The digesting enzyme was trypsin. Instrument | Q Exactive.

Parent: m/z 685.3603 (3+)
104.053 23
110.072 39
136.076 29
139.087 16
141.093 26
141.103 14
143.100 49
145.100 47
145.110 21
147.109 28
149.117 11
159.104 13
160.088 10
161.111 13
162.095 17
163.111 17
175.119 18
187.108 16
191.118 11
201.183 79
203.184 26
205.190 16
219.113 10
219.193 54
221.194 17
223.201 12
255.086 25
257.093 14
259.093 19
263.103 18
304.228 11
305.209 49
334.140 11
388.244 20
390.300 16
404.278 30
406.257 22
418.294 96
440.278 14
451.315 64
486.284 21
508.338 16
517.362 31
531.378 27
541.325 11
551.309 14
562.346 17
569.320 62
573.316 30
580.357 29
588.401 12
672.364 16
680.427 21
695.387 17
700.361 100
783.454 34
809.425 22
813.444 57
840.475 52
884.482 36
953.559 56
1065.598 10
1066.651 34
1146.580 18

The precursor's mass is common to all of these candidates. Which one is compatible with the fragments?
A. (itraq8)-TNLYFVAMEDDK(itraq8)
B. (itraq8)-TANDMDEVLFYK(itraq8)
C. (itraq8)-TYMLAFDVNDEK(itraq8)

C, namely (itraq8)-TYMLAFDVNDEK(itraq8).

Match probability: 99%
Peak identities: 700.361 is b3; 451.315 is y1; 569.320 is b2; 813.444 is b4; 305.209 is tag ion; 884.482 is b5; 580.357 is y2; 136.076 is imm Y; 104.053 is imm M; 406.257 is b1; 809.425 is y4; 1146.580 is b7; 695.387 is y3; 562.346 is y2-H2O; 672.364 is a3; 551.309 is b2-H2O; 541.325 is a2; 334.140 is int. AFD